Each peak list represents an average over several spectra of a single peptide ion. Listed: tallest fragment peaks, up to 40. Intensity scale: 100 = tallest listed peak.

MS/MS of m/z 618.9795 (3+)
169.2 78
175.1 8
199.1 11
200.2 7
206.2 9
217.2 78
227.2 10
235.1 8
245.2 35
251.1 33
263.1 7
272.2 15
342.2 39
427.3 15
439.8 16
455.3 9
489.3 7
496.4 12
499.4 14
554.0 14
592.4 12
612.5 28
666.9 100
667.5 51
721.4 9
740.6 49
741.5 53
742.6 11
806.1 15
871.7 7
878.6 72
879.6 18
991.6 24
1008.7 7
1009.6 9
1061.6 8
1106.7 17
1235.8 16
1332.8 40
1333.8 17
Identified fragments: 175.1 = y1 +R; 272.2 = y2 +P; 499.4 = y4 +NL; 612.5 = y5 +I; 741.5 = y6 +E; 878.6 = y7 +H; 439.8 = y7++; 991.6 = y8 +I; 496.4 = y8++; 1106.7 = y9 +D; 554.0 = y9++; 1235.8 = y10 +E; 1332.8 = y11 +P; 666.9 = y11++; 740.6 = y12++ +F; 806.1 = y13++ +M; 871.7 = y14++ +M; 245.2 = b2 +IM; 489.3 = b8++; 227.2 = b2-H2O; 217.2 = a2; 592.4 = a5; 721.4 = a6; 742.6 = y6 isotope; 879.6 = y7 isotope; 1333.8 = y11 isotope
Hits:
1) IMMFPEDIHEINLPR - 0.99
Modified residues: none
Chemical formula: C83H131N21O23S2
Monoisotopic mass: 1853.9168 Da
Matched intensity: 71%

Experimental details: Sample origin: Zea mays. Note that fragmentation was by HCD. Low-resolution MS/MS; allow 0.5 m/z on fragment masses.